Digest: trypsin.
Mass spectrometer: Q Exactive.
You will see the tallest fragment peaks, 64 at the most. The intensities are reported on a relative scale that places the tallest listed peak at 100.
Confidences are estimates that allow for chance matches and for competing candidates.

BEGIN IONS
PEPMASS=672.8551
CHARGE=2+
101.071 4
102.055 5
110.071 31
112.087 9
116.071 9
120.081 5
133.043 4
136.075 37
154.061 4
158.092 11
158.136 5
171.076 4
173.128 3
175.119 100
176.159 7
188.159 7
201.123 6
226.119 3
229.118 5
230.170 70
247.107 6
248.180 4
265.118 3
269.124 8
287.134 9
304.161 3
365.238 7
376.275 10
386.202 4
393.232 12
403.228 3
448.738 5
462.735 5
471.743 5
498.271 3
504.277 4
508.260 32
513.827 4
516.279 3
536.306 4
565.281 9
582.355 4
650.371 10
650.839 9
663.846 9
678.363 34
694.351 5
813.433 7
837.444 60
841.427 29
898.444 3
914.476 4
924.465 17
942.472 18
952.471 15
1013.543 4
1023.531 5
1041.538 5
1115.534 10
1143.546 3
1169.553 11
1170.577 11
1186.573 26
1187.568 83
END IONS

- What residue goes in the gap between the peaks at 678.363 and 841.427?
  That is a gap of 163.064, so it matches tyrosine (Y) (residue mass 163.063).

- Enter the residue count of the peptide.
  Number of residues: 9.

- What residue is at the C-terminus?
  Arginine, i.e. R.

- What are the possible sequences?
  [TMT6plex]-YDGLYTVER (firm, 99%)

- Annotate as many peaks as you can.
  - 175.119: y1
- 230.170: cleaved tag
- 837.444: y7
- 136.075: imm(Y)
- 678.363: b4
- 508.260: b2
- 841.427: b5
- 942.472: b6
- 924.465: b6-H2O
- 952.471: y8
- 393.232: b1
- 158.092: y1-NH3
- 1170.577: b8
- 650.371: a4
- 287.134: y2-NH3
- 112.087: imm(R-NH3)
- 663.846: precursor-H2O++
- 565.281: b3
- 365.238: a1
- 813.433: a5
- 201.123: int. TV
- 247.107: int. YT-H2O
- 102.055: imm(E)
- 1041.538: b7
- 229.118: int. VE
- 1023.531: b7-H2O
- 386.202: y3-NH3
- 914.476: a6
- 1013.543: a7
- 504.277: y4
- 173.128: int. TV-CO
- 304.161: y2
- 265.118: int. YT
- 403.228: y3

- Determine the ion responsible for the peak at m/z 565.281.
  At m/z 565.281: b3, corresponding to the first 3 residues (YDG), charge 1+.

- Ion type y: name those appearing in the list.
  y1, y2, y3, y4, y7 and y8.

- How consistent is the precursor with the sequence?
  Theory gives m/z 672.8535; the error is then +2.4 ppm.

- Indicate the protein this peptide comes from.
  YDG domain-containing protein (NEMVEDRAFT_v1g137732, A7SYA6), residues 111 to 119.